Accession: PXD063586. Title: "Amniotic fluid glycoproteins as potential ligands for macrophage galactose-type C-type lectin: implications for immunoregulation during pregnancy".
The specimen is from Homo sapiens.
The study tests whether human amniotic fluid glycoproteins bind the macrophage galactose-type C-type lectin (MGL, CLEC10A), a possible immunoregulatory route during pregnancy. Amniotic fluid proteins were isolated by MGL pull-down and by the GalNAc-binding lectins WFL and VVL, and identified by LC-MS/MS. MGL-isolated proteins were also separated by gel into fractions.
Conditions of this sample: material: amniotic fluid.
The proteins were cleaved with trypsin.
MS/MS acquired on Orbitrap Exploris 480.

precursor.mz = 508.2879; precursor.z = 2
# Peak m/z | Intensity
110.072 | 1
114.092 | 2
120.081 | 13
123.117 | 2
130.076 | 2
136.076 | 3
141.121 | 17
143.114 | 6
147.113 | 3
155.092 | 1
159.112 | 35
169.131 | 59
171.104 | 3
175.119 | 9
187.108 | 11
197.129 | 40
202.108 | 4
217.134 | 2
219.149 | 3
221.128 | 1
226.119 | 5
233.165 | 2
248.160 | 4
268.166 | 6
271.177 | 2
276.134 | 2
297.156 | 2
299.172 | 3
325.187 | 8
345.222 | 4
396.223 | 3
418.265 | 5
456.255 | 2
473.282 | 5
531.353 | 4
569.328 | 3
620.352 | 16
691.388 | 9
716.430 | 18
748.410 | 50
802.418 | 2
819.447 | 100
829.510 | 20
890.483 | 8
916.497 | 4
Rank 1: (+26)-VAAGAFQGLR 0.85; or anything else 0.15
Calculated monoisotopic mass: 1014.5611 Da
Matched intensity: 68%
Bond coverage: 8 of 9
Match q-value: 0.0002
Organism: Homo sapiens
Residues the ladder does not order: G8-L9
Annotation: 120.081 = immonium F, 169.131 = a2, 175.119 = y1, 197.129 = b2, 268.166 = b3, 271.177 = y2-NH3, 276.134 = internal FQ, 299.172 = internal QGL, 325.187 = b4, 345.222 = y3, 396.223 = b5, 456.255 = y4-NH3, 473.282 = y4, 620.352 = y5, 691.388 = y6, 748.410 = y7, 802.418 = y8-NH3, 819.447 = y8, 890.483 = y9